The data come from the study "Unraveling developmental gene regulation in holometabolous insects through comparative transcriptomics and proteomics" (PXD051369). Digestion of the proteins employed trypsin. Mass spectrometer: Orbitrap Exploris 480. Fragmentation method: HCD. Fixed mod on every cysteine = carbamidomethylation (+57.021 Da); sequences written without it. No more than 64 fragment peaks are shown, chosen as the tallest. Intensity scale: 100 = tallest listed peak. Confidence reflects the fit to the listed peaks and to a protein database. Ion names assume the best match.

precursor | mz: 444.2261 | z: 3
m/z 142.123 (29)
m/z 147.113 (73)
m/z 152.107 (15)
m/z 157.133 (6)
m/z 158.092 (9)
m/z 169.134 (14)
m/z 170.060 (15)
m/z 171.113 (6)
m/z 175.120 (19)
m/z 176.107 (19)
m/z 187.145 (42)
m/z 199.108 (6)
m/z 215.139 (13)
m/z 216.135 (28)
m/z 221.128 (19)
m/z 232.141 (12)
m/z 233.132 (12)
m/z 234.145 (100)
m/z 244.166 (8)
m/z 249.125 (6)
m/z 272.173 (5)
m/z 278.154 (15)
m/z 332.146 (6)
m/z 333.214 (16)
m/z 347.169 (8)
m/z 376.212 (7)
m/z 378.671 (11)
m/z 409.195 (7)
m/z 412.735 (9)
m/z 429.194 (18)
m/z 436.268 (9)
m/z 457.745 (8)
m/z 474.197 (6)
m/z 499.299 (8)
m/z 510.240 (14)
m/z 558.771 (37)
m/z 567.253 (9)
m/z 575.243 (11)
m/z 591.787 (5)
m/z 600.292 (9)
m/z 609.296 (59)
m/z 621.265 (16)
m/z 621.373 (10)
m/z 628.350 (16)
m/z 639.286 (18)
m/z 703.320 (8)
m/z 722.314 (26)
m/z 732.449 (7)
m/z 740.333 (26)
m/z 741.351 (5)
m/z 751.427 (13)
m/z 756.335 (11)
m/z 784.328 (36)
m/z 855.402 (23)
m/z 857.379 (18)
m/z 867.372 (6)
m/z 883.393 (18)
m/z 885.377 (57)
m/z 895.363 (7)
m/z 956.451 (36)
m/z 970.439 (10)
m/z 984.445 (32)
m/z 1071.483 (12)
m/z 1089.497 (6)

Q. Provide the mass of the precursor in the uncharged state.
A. 1329.656 Da = 3 × (m/z − 1.00728).

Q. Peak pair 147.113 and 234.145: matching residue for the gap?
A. The spacing of 87.032 matches serine (S), whose residue mass is 87.032.

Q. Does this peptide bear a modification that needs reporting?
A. No, nothing to report.

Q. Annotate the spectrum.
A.
147.11 → y1 +K
234.15 → y2 +S
333.21 → y3 +V
457.75 → y7++
558.77 → y9++ +SD
609.30 → y10++ +T
215.14 → b2 +LT
216.14 → y2-H2O
741.35 → y6-NH3
600.29 → y10-H2O++
409.20 → b7-H2O++
187.15 → a2
474.20 → int SDRD

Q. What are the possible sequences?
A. {"LTSDRDFYVSK": "almost certain"}